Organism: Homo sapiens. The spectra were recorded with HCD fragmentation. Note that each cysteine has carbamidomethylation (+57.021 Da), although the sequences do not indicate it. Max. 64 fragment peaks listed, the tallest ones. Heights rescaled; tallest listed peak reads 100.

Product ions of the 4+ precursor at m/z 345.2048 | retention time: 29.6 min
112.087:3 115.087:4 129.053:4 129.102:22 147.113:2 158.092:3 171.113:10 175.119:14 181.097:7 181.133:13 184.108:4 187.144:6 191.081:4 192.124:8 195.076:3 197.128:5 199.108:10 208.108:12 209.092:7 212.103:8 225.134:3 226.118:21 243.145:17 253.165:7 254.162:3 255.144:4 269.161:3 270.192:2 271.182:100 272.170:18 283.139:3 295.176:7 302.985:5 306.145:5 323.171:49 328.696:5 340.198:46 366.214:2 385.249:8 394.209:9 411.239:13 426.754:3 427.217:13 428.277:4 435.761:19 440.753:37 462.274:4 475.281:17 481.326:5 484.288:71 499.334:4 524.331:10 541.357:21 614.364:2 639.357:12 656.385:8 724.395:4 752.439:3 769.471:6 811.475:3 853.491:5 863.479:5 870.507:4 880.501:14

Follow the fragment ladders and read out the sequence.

Precursor neutral mass is 1376.790 Da (m/z 345.2048, charge state 4+).

y series from the C-terminal end, starting value H2O + H+ (19.018):
y1 175.119: +156.101 = R
y2 272.170: +97.051 = P
y3 428.277: +156.107 = R
y4 541.357: +113.080 = L/I
y5 656.385: +115.028 = D
y6 769.471: +113.086 = L/I
y7 870.507: +101.036 = T
MH+ exceeds the last y ion by 507.29, corresponding to an unassigned stretch

b-ion ladder, read starting at the N-terminus, from a single proton (1.007):
b2 243.145: +242.138 = a gap that may be E + L/I, or K + N (this step gives no order)
b3 340.198: +97.053 = P
b4 411.239: +71.041 = A

Between the cleavages of b 411.239 and y 870.507, by the precursor mass: 97.06 = P

So far the sequence reads {242.138}PAPTLDLRPR, with masses in place of the unread parts. L = Leu or Ile.

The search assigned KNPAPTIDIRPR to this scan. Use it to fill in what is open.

KN accounts for the 242.138 gap (calc. 242.138).
Calculated mass 1376.789 Da; observed 1376.790 Da.

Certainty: very strong, 99%
Labelled peaks:
  175.12 y1
  272.17 y2
  428.28 y3
  541.36 y4
  271.18 y4(2+)
  656.39 y5
  328.70 y5(2+)
  769.47 y6
  870.51 y7
  435.76 y7(2+)
  484.29 y8(2+)
  243.15 b2
  340.20 b3
  411.24 b4
  158.09 y1-17
  254.16 y2-18
  255.14 y2-17
  524.33 y4-17
  639.36 y5-17
  752.44 y6-17
  853.49 y7-17
  426.75 y7-18(2+)
  475.28 y8-18(2+)
  225.13 b2-18
  226.12 b2-17
  323.17 b3-17
  394.21 b4-17
  171.11 internal PT-28
  181.10 internal PT-18
  184.11 internal NP-28
  199.11 internal PT
  212.10 internal NP
  270.19 internal IR
  283.14 internal NPA
  427.22 internal PTID
  112.09 imm R-17